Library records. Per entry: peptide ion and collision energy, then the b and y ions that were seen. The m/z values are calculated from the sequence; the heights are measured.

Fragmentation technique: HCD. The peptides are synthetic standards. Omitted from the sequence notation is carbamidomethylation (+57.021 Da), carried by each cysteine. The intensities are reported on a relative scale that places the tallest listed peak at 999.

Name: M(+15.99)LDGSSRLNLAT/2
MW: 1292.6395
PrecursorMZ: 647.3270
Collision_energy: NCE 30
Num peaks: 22
120.0655 240 y_1
191.1026 170 y_2
261.1267 579 b_2
376.1537 290 b_3
382.1738 20 b_7^2
433.1751 50 b_4
438.7158 50 b_8^2
495.7373 999 b_9^2
552.2793 430 b_10^2
573.8093 40 y_11^2
587.7979 80 b_11^2
687.4148 70 y_6
763.3403 60 b_7
774.4468 100 y_7
861.4789 100 y_8
876.4244 90 b_8
918.5003 450 y_9
990.4673 350 b_9
1033.5272 899 y_10
1103.5514 160 b_10
1146.6113 120 y_11
1174.5885 70 b_11

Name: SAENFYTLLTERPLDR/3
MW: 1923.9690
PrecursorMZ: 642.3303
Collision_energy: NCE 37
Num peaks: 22
159.0764 539 b_2
175.1190 779 y_1
288.1190 120 b_3
290.1459 30 y_2
328.6956 140 y_5^2
393.2169 20 y_6^2
402.1619 40 b_4
443.7407 110 y_7^2
500.2827 410 y_4
549.2303 40 b_5
556.8248 230 y_9^2
607.3486 689 y_10^2
656.3839 40 y_5
688.8802 999 y_11^2
762.4145 539 y_12^2
819.4359 460 y_13^2
875.9360 180 b_15^2
883.9572 280 y_14^2
886.4741 20 y_7
919.4758 20 y_15^2
999.5582 20 y_8
1213.6899 10 y_10

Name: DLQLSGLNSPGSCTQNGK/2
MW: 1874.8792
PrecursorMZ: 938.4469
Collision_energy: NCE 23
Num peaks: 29
147.1128 17 y_1
204.1343 103 y_2
229.1183 52 b_2
318.1772 121 y_3
357.1768 379 b_3
446.2358 52 y_4
470.2609 241 b_4
547.2834 103 y_5
557.2930 207 b_5
614.3144 103 b_6
660.3041 17 y_13^2
703.8201 34 y_14^2
707.3141 69 y_6
727.3985 310 b_7
760.3621 172 y_15^2
794.3461 52 y_7
824.3914 241 y_16^2
841.4414 155 b_8
851.3676 52 y_8
928.4734 534 b_9
948.4203 999 y_9
1035.4524 448 y_10
1149.4954 431 y_11
1169.5797 34 b_12
1262.5793 86 y_12
1319.6008 310 y_13
1329.6104 17 b_13
1406.6328 276 y_14
1519.7169 86 y_15

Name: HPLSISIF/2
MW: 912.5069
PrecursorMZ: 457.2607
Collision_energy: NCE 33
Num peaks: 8
166.0863 999 y_1
235.1190 360 b_2
279.1703 70 y_2
348.2030 80 b_3
435.2350 140 b_4
548.3191 100 b_5
635.3511 320 b_6
748.4352 50 b_7

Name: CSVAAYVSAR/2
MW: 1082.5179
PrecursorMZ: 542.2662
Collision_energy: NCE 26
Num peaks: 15
175.1190 20 y_1
246.1561 20 y_2
248.0699 290 b_2
333.1881 110 y_3
347.1384 300 b_3
418.1755 120 b_4
418.7349 10 y_8^2
432.2565 150 y_4
489.2126 30 b_5
595.3198 400 y_5
652.2759 20 b_6
666.3569 579 y_6
737.3940 999 y_7
836.4625 480 y_8
923.4945 110 y_9

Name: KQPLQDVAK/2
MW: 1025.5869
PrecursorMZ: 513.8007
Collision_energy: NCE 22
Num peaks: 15
147.1128 40 y_1
218.1499 40 y_2
257.1608 150 b_2
317.2183 70 y_3
385.7240 20 y_7^2
432.2453 30 y_4
440.7480 140 b_8^2
449.7533 100 y_8^2
560.3038 30 y_5
673.3879 20 y_6
710.3832 60 b_6
770.4407 999 y_7
809.4516 20 b_7
880.4887 60 b_8
898.4993 150 y_8

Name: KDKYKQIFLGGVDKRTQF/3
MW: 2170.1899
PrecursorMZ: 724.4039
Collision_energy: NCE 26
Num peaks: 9
526.3004 666 b_8^2
582.8424 999 b_9^2
679.3886 333 y_5
746.9116 333 b_13^2
818.9621 333 y_14^2
900.4938 333 y_15^2
964.5413 666 y_16^2
1007.5269 999 y_9
1022.0547 333 y_17^2

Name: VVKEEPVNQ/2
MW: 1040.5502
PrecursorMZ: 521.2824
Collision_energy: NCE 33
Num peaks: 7
147.0764 999 y_1
199.1441 240 b_2
261.1194 789 y_2
327.2391 100 b_3
341.6921 220 b_6^2
456.2816 230 b_4
457.2405 340 y_4

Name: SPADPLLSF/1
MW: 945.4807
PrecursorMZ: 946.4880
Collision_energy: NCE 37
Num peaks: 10
166.0863 100 y_1
185.0921 420 b_2
253.1183 210 y_2
256.1292 330 b_3
366.2024 40 y_3
371.1561 999 b_4
468.2089 190 b_5
576.3392 60 y_5
581.2930 160 b_6
694.3770 40 b_7

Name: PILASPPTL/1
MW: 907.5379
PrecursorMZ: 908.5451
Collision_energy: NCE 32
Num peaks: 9
211.1441 90 b_2
233.1496 20 y_2
324.2282 70 b_3
330.2024 100 y_3
395.2653 40 b_4
427.2551 999 y_4
482.2973 50 b_5
514.2871 60 y_5
579.3501 30 b_6

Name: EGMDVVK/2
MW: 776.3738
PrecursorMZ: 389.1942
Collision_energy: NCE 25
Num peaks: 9
147.1128 754 y_1
187.0713 20 b_2
246.1812 928 y_2
296.1622 133 y_5^2
324.6729 41 y_6^2
345.2496 387 y_3
460.2766 999 y_4
591.3171 235 y_5
648.3385 173 y_6